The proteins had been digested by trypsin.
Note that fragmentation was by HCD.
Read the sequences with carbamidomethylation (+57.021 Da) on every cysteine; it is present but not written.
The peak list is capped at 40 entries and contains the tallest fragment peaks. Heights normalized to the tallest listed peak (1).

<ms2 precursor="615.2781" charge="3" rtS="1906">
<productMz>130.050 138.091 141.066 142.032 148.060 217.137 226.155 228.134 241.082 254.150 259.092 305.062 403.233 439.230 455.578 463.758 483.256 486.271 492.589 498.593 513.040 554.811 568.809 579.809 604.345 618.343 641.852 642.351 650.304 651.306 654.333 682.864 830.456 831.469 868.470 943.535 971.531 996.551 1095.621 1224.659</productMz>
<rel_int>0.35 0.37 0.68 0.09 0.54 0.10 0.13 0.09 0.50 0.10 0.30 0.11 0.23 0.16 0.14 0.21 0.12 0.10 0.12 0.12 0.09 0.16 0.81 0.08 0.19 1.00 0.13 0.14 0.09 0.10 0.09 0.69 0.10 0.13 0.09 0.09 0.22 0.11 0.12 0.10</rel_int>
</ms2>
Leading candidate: unassigned